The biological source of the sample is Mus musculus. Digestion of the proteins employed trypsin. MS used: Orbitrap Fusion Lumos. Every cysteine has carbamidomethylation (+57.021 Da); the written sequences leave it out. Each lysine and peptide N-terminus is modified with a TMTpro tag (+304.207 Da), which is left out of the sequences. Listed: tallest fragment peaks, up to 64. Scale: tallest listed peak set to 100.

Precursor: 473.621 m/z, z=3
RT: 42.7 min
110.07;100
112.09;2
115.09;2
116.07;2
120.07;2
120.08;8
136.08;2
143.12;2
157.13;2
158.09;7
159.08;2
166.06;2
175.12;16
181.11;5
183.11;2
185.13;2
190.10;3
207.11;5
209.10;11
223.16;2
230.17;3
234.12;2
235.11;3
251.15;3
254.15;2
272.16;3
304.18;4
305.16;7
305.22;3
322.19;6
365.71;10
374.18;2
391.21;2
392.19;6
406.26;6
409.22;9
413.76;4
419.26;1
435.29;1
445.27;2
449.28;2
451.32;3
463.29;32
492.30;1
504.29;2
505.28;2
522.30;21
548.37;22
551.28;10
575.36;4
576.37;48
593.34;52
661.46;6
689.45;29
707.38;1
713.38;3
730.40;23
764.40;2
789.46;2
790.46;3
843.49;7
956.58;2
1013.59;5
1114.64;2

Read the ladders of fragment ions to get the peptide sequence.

Precursor neutral mass is 1417.841 Da (m/z 473.621, charge state 3+).

y ladder as read from the C-terminus, with water plus a proton (19.018) as the base:
y1 175.12: +156.10 = R
y2 322.19: +147.07 = F
y3 409.22: +87.03 = S
y4 522.30: +113.08 = L/I
y5 593.34: +71.04 = A
y6 730.40: +137.06 = H
y7 843.49: +113.09 = L/I
y8 956.58: +113.09 = L/I
y9 1013.59: +57.01 = G
MH+ exceeds the last y ion by 405.26, corresponding to T with the terminal +304.21

b series read N-terminus first; origin at a proton (1.007):
b1 406.26: +405.25 = T with the terminal +304.21
b2 463.29: +57.03 = G
b3 576.37: +113.08 = L/I
b4 689.45: +113.08 = L/I

TGLLHALSFR is the matched peptide, and its calculated mass is 1417.837 Da. Telling L from I takes more than these masses.

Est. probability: 99%
Peak identities: 110.07 = immonium H, 593.34 = y5, 576.37 = b3, 463.29 = b2, 689.45 = b4, 730.40 = y6, 548.37 = a3, 522.30 = y4, 175.12 = y1, 209.10 = int. HA, 365.71 = y6^2, 409.22 = y3, 120.08 = immonium F, 158.09 = y1-17, 305.16 = y2-17, 843.49 = y7, 392.19 = y3-17, 661.46 = a4, 406.26 = b1, 322.19 = y2, 181.11 = int. HA-28, 207.11 = int. SF-28, 1013.59 = y9, 413.76 = b5^2, 304.18 = y2-18, 235.11 = int. SF, 251.15 = int. LH, 272.16 = int. ALS, 713.38 = y6-17, 305.22 = whole tag, 505.28 = y4-17, 185.13 = int. AL, 112.09 = immonium R-17, 254.15 = int. ALS-18, 449.28 = b6^2, 223.16 = int. LH-28, 391.21 = y3-18, 157.13 = int. AL-28, 956.58 = y8, 445.27 = b2-18